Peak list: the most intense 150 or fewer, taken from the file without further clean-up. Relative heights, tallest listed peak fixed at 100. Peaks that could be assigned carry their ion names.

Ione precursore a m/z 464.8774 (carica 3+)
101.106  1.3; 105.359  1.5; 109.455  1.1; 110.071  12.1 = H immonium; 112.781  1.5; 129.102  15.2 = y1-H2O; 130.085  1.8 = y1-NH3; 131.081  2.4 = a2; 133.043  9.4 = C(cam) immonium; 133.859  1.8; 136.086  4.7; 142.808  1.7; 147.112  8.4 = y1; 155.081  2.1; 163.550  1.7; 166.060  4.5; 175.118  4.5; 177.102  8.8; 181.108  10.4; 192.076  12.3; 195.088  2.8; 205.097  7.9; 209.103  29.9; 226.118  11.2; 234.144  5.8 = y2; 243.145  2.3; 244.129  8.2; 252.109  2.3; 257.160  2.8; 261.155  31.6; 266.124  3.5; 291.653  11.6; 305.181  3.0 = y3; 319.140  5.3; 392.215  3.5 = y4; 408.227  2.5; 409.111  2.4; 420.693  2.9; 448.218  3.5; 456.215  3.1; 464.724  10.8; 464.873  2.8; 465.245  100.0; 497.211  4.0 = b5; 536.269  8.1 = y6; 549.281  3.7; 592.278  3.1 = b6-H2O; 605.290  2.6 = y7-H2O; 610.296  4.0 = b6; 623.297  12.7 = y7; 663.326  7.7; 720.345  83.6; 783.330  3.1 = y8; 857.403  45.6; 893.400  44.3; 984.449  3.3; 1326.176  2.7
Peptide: ASNHSLC[Carbamidomethyl]SGSSASK 99%
Molecular formula: C53H89N19O23S
Theoretical neutral mass: 1391.6099 Da
Mass error: +0.3 ppm
Share of listed intensity explained: 17%
Neutral mass: 1391.610 Da
Order not fixed by the main ion series: A1-S5, G9-S10

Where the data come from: Peptides were produced with trypsin as the protease. Run on Orbitrap Fusion Lumos.